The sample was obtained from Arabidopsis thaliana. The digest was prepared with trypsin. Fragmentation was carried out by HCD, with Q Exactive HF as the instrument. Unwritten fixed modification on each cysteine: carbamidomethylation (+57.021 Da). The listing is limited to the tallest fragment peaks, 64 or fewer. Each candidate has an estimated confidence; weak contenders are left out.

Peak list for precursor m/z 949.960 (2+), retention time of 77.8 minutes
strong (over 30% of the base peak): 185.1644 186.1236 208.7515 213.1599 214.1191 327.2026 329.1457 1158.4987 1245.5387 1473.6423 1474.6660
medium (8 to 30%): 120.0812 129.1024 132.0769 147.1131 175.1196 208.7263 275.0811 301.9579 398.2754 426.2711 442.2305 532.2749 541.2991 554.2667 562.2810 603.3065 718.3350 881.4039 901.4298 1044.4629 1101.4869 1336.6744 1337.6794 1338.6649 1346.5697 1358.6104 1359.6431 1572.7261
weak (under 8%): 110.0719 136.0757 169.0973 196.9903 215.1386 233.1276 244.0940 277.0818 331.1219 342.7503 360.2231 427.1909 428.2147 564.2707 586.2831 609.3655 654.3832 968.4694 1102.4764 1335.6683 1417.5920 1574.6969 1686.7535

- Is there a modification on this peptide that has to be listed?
  Nope.

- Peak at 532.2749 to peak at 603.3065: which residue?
  The observed gap, 71.0316, agrees with the residue mass of alanine (A), 71.0371.

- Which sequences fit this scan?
  LVNVDLSGGYYDAGDNVK
How sure: confident, 99%

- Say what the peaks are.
  327.2026,b3
1245.5387,y12
1158.4987,y11
214.1191,internal-VN
1473.6423,y14
186.1236,internal-VN-CO
329.1457,internal-NVD
185.1644,a2
213.1599,b2
541.2991,b5
1358.6104,y13
603.3065,y6
398.2754,a4
1101.4869,y10
532.2749,y5
718.3350,y7
881.4039,y8
442.2305,internal-NVDL
147.1131,y1
129.1024,y1-H2O
1044.4629,y9
426.2711,b4
1572.7261,y15
136.0757,immonium Y
1686.7535,y16
654.3832,b6
586.2831,y6-NH3
360.2231,y3
244.0940,internal-DAG
428.2147,internal-VNVD

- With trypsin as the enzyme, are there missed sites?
  No, none.